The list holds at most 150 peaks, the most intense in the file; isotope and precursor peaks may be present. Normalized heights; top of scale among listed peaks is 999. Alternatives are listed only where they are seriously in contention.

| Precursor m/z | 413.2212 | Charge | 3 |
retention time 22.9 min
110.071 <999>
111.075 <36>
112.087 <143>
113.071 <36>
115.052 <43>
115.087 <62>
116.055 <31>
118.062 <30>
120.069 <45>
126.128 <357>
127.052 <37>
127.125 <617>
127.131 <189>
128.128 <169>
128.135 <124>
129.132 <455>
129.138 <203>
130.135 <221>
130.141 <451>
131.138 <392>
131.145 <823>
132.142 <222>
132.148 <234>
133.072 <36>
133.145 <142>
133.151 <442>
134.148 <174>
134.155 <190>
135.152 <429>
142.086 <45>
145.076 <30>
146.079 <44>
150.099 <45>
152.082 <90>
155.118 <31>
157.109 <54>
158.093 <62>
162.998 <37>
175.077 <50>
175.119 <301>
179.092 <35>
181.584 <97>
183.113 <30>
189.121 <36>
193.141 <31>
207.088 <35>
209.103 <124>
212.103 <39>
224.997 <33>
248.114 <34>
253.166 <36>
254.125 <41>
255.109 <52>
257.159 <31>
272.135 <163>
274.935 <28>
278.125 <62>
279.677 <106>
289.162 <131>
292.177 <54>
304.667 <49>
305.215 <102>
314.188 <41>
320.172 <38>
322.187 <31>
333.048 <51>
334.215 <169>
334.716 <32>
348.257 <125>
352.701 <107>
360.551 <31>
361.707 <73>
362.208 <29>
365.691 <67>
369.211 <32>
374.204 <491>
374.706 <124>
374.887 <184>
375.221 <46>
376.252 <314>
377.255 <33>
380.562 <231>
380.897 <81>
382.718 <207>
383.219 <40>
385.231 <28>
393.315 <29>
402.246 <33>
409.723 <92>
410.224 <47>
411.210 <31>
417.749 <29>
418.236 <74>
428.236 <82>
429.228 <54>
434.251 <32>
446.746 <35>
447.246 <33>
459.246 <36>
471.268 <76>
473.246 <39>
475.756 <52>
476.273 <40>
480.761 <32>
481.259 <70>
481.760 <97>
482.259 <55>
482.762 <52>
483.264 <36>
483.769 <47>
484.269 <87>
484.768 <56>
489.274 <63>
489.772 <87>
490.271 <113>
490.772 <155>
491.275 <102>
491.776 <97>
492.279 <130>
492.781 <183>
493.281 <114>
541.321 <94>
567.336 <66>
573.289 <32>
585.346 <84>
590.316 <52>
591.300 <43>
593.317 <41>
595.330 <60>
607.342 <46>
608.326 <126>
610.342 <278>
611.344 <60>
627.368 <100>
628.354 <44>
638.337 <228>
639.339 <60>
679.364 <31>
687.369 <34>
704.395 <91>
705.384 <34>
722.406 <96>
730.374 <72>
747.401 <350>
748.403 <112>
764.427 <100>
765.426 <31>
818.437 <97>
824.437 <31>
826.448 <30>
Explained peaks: 110.071 -> imm H, 131.145 -> reporter ion, 127.125 -> reporter ion, 129.132 -> reporter ion, 130.141 -> reporter ion, 133.151 -> reporter ion, 135.152 -> reporter ion, 131.138 -> reporter ion, 126.128 -> reporter ion, 376.252 -> b1, 175.119 -> y1, 132.148 -> reporter ion, 380.562 -> precursor-H3PO4^3+, 132.142 -> reporter ion, 130.135 -> reporter ion, 382.718 -> y6-H3PO4^2+, 129.138 -> reporter ion, 134.155 -> reporter ion, 127.131 -> reporter ion, 134.148 -> reporter ion, 128.128 -> reporter ion, 272.135 -> y2-NH3, 112.087 -> imm R-NH3, 133.145 -> reporter ion, 289.162 -> y2, 348.257 -> a1, 128.135 -> reporter ion, 279.677 -> y4^2+, 305.215 -> whole tag, 764.427 -> y6-H3PO4, 627.368 -> y5-H3PO4, 541.321 -> y4-NH3, 428.236 -> y3-NH3, 380.897 -> precursor-H3PO4^3+ iso1, 158.093 -> y1-NH3, 157.109 -> y1-H2O, 314.188 -> y5-H3PO4^2+, 383.219 -> y6-H3PO4^2+ iso1, 111.075 -> imm H iso1, 377.255 -> b1 iso1, 765.426 -> y6-H3PO4 iso1, 257.159 -> b2^2+
Proposed peptides: {"[+304.2071]-AHS[+79.9663]LRNR": "very strong, 98%"}
Modifications: a TMTpro tag on the N-terminus and phosphorylation on S3
Formula: C42[13C]7H86N17[15N]2O16P
Mass error: +0.4 ppm
Cleavages seen: 5 of 6
Measured neutral mass: 1236.642 Da

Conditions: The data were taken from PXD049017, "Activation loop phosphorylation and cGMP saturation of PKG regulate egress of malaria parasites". This sample is of Plasmodium falciparum 3D7 origin. The sample: strain: 3D7; material: schizonts; treatment: compound 2 for 2 h then washout for 15 min; extract: phosphopeptides (SMOAC TiO2 and Fe-NTA), high pH reversed-phase fraction; tmt mix: PKG-GFP control, pkg T695A and pkg T695E lines (rapamycin treated), 3 biological x 2 technical replicates; fraction: 4. The protein sample was treated with trypsin for digestion. The fragmentation method was HCD, and the measurements were made on Orbitrap Eclipse.